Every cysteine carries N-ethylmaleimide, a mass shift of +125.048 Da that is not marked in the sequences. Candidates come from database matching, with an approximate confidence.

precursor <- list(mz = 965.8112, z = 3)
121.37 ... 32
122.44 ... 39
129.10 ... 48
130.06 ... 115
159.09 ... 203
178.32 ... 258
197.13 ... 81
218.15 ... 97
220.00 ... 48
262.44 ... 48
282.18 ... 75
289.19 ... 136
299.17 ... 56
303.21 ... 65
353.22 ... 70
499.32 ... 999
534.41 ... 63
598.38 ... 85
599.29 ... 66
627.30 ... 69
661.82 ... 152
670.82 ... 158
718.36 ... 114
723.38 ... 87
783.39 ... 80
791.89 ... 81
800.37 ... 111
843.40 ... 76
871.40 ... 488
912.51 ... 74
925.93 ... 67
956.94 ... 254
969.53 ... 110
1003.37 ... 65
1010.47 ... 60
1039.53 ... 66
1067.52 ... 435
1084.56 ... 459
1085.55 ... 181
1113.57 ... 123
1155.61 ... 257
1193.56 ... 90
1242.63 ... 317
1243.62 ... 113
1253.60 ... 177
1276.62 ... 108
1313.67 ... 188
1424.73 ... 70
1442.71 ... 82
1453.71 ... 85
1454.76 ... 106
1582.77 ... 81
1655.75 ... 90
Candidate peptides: {"NRADAASNAPVWSLEASADGNAEVPLAAK": "almost certain"}
Mods: none | Precursor mass error: -1.4 ppm | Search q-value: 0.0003 | Neutral mass: 2894.412 Da | Order not fixed by the main ion series: N1-A6, S7-N8, P10-V11, N21-E23, P25-L26, A28-K29
Identified fragments: y2+ at 218.15, y3+ at 289.19, y5+ at 499.32, y6+ at 598.38, y9+ at 912.51, y10+ at 969.53, y11+ at 1084.56, y12+ at 1155.61, y13+ at 1242.63, y14+ at 1313.67, y15+ at 1442.71, b6+ at 599.29, b8+ at 800.37, b9+ at 871.40, b11+ at 1067.52, b12+ at 1253.60, b12++ at 627.30, b13++ at 670.82, b14+ at 1453.71, b15+ at 1582.77, b15++ at 791.89, y1-H2O+ at 129.10, y21-H2O++ at 1039.53, b13-H2O++ at 661.82, b14-H2O++ at 718.36, a9+ at 843.40, internal-PV at 197.13, internal-PLA at 282.18, internal-PLAA at 353.22, immonium W at 159.09

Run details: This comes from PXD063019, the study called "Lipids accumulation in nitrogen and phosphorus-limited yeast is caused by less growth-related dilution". Organisms in this study: Yarrowia lipolytica and Rhodotorula toruloides. Sample details: strain: IFO0880; material: cells; method: label-free data-dependent acquisition, Orbitrap Fusion Lumos. The protease used was trypsin. Spectra were acquired by HCD fragmentation.